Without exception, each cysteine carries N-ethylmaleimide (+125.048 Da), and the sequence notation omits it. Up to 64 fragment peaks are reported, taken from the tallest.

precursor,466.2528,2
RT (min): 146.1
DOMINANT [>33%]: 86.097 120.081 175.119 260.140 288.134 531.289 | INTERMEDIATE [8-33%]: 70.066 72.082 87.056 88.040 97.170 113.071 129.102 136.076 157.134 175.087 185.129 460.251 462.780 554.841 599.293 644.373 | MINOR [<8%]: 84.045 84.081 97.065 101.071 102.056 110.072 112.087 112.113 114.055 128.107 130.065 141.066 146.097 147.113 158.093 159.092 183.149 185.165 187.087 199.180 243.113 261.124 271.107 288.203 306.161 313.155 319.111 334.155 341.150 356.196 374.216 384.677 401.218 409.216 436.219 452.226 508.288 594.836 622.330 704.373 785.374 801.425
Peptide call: [Delta:H(2)C(2)]-NFIAGIDR (0.85)
Mods: an acetaldehyde adduct on the N-terminus | Calculated monoisotopic mass: 930.4923 Da | Mass error: -1.4 ppm | Bonds covered: 5 of 7 | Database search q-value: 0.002 | Observed mass: 930.491 Da
Explained peaks: 86.097 (imm L/I), 120.081 (imm F), 531.289 (y5), 260.140 (a2), 288.134 (b2), 175.119 (y1), 644.373 (y6), 157.134 (IA-CO internal), 460.251 (y4), 88.040 (imm D), 87.056 (imm N), 113.071 (a1), 185.129 (IA internal), 271.107 (b2-NH3), 158.093 (y1-NH3), 401.218 (b3), 141.066 (b1), 112.087 (imm R-NH3)

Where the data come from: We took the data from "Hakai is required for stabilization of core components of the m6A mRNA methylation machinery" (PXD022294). This sample is of Drosophila melanogaster origin. Recorded for this sample: strain: S2R+; material: cells; genotype: control knockdown (lacZ dsRNA). The proteins had been digested by trypsin. Acquisition: HCD on Q Exactive Plus.